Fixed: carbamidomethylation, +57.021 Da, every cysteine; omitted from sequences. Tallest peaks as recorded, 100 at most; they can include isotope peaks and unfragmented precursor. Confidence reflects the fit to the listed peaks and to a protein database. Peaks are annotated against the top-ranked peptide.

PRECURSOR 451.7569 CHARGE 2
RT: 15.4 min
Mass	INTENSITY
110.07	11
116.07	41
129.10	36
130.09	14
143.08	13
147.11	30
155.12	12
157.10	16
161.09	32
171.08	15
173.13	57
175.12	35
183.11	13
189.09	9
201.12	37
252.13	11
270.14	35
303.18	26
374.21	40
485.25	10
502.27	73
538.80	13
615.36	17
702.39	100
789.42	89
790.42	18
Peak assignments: 175.12 y1 +R, 303.18 y3 +GA, 374.21 y4 +A, 502.27 y5 +Q, 615.36 y6 +L, 702.39 y7 +S, 789.42 y8 +S, 201.12 b2 +LS, 485.25 y5-NH3, 183.11 b2-H2O, 270.14 b3-H2O, 173.13 a2, 790.42 y8 iso1
Hits:
1. LSSLQAGAR, 99%
Molecular formula: C37H67N13O13; Theoretical neutral mass: 901.4981 Da; Share of listed intensity explained: 69%; Backbone bonds with an ion: 7 of 8; Protein's organism: Canis lupus; Observed mass: 901.499 Da; Stretches of unproven order: G7-A8

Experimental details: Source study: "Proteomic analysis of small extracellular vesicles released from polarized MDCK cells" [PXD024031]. Biological source: Canis lupus familiaris. Recorded for this sample: strain: MDCK; material: small extracellular vesicles (100,000 g pellet) from conditioned medium; medium: culture medium without fetal bovine serum. For digestion, trypsin was used. Tandem mass spectra were obtained on Q Exactive.